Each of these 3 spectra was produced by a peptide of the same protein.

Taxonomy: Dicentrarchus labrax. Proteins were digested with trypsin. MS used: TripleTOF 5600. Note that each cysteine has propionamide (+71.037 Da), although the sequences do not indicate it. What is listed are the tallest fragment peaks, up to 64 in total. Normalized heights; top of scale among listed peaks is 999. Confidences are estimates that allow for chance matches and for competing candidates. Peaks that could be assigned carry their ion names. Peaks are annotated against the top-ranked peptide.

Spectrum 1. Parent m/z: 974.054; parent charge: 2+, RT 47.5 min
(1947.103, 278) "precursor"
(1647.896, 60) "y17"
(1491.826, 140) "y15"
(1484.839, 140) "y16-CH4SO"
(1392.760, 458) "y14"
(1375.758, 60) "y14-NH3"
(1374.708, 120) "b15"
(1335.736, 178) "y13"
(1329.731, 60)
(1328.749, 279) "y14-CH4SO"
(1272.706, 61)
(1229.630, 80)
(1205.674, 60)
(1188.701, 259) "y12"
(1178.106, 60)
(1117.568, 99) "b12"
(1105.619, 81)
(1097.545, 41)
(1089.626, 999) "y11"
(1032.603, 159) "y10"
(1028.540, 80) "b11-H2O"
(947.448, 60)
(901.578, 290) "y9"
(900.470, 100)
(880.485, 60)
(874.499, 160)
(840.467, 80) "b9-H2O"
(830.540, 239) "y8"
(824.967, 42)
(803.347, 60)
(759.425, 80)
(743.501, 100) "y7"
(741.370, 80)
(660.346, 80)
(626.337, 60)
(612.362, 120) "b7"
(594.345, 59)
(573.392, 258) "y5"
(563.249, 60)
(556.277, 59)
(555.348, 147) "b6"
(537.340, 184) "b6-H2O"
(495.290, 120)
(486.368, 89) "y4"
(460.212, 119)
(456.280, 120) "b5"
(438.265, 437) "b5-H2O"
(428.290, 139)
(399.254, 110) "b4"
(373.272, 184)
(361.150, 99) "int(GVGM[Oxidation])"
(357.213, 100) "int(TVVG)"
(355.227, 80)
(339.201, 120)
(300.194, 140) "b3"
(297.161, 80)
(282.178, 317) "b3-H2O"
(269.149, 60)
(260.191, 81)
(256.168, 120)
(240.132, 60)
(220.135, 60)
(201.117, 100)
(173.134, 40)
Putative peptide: VTVVGVGM[Oxidation]VGMASAVSILLK (99%)

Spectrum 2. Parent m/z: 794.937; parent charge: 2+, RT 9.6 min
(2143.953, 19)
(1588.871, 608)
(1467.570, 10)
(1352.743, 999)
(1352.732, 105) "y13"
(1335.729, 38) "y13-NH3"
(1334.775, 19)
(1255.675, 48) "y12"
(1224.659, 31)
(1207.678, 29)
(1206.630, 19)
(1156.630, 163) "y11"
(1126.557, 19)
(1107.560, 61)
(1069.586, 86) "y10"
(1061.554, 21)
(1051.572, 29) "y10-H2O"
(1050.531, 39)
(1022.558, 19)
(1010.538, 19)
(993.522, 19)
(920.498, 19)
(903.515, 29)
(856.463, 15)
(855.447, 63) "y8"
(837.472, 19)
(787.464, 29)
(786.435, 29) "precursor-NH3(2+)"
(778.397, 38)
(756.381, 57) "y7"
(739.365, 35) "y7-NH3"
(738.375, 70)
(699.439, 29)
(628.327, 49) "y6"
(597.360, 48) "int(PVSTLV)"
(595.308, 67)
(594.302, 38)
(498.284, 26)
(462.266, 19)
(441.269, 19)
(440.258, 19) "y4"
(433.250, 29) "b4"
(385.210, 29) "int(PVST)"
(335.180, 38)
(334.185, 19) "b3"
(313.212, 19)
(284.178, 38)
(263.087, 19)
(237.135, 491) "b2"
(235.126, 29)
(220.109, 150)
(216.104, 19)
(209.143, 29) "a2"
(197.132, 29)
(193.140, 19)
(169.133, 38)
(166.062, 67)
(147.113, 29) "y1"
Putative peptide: VHPVSTLVQGMHGVK (99%)

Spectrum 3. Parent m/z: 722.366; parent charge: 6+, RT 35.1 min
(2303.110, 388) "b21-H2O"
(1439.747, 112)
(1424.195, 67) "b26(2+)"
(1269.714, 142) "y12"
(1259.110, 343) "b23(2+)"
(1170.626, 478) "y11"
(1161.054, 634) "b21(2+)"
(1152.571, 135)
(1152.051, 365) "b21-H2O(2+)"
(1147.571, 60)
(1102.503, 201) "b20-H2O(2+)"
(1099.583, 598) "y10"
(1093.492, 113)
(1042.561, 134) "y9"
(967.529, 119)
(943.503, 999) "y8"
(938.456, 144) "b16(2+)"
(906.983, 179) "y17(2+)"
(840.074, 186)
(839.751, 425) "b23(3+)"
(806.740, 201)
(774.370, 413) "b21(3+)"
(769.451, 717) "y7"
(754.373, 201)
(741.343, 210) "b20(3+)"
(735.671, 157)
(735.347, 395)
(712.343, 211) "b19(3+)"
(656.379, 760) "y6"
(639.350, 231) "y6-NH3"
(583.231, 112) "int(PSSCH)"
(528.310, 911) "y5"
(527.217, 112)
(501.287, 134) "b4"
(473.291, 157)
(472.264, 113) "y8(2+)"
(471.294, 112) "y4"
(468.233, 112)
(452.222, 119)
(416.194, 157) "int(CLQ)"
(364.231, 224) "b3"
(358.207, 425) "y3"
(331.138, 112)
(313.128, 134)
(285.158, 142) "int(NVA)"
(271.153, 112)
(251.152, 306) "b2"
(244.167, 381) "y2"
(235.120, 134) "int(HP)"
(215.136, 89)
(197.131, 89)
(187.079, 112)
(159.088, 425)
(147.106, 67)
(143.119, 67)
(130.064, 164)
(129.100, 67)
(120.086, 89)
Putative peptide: LHLHPSSCHGWIIGEHGDSSVPVWSGVNVAGVCLQGLNPK (99%)

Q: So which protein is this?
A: L-lactate dehydrogenase (ldha, A0A8C4EFY2).

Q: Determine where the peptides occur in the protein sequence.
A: VTVVGVGMVGMASAVSILLK (31-50), LHLHPSSCHGWIIGEHGDSSVPVWSGVNVAGVCLQGLNPK (186-225), VHPVSTLVQGMHGVK (278-292).

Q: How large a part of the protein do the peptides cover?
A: 75 of 340 residues, which is 22%.